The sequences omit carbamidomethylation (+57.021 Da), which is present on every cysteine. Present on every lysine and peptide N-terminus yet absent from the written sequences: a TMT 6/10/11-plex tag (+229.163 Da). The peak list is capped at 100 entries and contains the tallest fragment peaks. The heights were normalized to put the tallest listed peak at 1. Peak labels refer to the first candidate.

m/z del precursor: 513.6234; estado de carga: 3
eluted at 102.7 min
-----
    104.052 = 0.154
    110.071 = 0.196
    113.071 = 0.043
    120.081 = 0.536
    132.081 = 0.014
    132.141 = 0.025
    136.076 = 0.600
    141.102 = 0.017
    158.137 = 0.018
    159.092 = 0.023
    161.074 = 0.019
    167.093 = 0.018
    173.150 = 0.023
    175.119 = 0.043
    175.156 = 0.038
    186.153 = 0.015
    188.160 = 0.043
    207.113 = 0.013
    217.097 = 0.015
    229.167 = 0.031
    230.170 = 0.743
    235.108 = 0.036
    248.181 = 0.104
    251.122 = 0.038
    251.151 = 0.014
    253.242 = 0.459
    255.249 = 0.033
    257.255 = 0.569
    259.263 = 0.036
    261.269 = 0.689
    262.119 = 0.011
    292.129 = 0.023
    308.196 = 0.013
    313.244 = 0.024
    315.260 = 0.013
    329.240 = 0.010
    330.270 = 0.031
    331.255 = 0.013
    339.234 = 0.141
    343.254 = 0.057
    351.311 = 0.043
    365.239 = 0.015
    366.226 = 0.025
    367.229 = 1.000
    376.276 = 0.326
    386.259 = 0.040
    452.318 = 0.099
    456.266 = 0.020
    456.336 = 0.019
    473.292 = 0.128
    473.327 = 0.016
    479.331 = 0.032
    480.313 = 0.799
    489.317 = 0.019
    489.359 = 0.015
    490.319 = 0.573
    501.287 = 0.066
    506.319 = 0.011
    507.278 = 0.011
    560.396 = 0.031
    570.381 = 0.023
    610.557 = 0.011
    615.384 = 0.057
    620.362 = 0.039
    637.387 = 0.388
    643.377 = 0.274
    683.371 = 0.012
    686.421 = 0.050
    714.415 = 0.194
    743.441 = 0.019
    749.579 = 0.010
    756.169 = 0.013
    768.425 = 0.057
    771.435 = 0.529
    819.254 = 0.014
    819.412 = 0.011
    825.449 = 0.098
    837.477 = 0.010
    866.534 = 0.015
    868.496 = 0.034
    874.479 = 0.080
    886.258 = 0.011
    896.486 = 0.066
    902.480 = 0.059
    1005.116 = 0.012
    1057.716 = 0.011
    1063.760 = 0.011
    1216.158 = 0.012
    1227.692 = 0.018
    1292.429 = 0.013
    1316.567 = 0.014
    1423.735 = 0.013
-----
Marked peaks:
m/z 104.05: M immonium
m/z 110.07: H immonium
m/z 120.08: F immonium
m/z 136.08: Y immonium
m/z 207.11: internal YA-CO
m/z 230.17: intact tag
m/z 235.11: internal YA
m/z 262.12: internal FN
m/z 292.13: internal YAG
m/z 339.23: a1
m/z 367.23: b1
m/z 376.28: y1
m/z 452.32: a2
m/z 473.29: y2-NH3
m/z 480.31: b2
m/z 490.32: y2
m/z 615.38: a3
m/z 620.36: y3-NH3
m/z 637.39: y3
m/z 643.38: b3
m/z 686.42: a4
m/z 714.42: b4
m/z 743.44: a5
m/z 768.43: y4
m/z 771.44: b5
m/z 825.45: y5
m/z 874.48: a6
m/z 896.49: y6
m/z 902.48: b6
Top hit: HIYAGMFNK, firm
Mods: only the fixed ones; Matched intensity: 70%; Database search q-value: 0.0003; Source protein: FK506-binding protein 4/5 (MGAL_10B038088, A0A8B6G5C9); Residues: 70-78; Neutral mass: 1537.848 Da

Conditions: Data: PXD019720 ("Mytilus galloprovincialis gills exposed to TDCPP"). In terms of species, the sample is from Mytilus galloprovincialis. Recorded for this sample: run type: fraction series; material: gills; mixed conditions: control, solvent control (acetone) and TDCPP 10 µg/L at 7 and 28 days; extract: high pH reversed-phase peptide fraction; fraction: fraction 8. Digestion of the proteins employed trypsin. Spectra were acquired on LTQ Orbitrap Elite.